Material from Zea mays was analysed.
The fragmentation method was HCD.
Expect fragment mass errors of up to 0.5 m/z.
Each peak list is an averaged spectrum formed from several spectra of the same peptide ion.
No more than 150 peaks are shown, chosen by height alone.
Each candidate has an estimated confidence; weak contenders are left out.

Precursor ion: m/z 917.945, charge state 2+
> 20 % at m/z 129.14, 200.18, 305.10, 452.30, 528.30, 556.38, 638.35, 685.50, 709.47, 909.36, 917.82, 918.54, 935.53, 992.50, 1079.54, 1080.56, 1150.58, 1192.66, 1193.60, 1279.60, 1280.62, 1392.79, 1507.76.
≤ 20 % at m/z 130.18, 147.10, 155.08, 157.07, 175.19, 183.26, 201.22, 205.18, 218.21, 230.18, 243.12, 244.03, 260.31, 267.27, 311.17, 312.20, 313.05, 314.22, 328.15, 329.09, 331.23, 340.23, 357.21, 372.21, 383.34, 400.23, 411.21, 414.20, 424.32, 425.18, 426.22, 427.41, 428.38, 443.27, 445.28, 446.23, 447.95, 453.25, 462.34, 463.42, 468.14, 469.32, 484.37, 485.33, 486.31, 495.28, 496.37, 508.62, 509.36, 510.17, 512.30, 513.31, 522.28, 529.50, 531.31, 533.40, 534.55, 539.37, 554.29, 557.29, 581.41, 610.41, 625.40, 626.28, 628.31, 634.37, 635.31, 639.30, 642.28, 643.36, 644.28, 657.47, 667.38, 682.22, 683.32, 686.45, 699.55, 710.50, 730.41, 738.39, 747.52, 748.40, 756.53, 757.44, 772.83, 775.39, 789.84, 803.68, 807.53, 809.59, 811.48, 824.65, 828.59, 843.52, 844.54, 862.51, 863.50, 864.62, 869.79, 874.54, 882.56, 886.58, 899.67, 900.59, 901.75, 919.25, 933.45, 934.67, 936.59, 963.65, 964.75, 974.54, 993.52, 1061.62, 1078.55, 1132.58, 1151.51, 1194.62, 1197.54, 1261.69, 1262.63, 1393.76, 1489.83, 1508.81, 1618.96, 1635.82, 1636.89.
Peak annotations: y_1 = 147.10 | y_2 = 218.21 | y_3 = 305.10 | y_4 = 452.30 | y_5 = 581.41 | y_6 = 638.35 | y_7 = 709.47 | y_9 = 935.53 | y_10 = 992.50 | y_11 = 1079.54 | y_12 = 1150.58 | y_13 = 1279.60 | y_14 = 1392.79 | y_15 = 1507.76 | y_16 = 1635.82 | b_2 = 200.18 | b_3 = 328.15 | b_4 = 443.27 | b_5 = 556.38 | b_6 = 685.50 | b_7 = 756.53 | b_8 = 843.52 | b_12 = 1197.54 | y_1-H2O = 129.14 | y_10-H2O = 974.54 | y_12-H2O = 1132.58 | b_3-NH3 = 311.17 | b_4-H2O = 425.18 | b_5-NH3 = 539.37 | b_6-H2O = 667.38 | b_7-H2O = 738.39 | b_16^2+ or y_16-H2O^2+ = 809.59 | y_17^2+ or b_9-H2O = 882.56 | precursor-H2O^2+ = 909.36 | y_4 isotope = 453.25 | b_5 isotope = 557.29 | y_6 isotope = 639.30 | b_6 isotope = 686.45 | y_7 isotope = 710.50 | b_7 isotope = 757.44 | b_8 isotope = 844.54 | y_9 isotope = 936.59 | y_10 isotope = 993.52 | y_11 isotope = 1080.56 | y_12 isotope = 1151.51 | y_13 isotope = 1280.62 | y_14 isotope = 1393.76 | y_15 isotope = 1508.81 | y_16 isotope = 1636.89
Putative IDs:
1. AKQDIEASGPEAGEFSAK (firm)
PTMs: none
Molecular formula: C78H123N21O30
Calculated mass: 1833.8745 Da
Bonds covered: 15 of 17
Protein: Aquaporin PIP2-3 (PIP2-3, Q9ATM7)
Position in protein: 2-19
Species: Zea mays
Order not shown by the fragments: A1-K2, P10-E11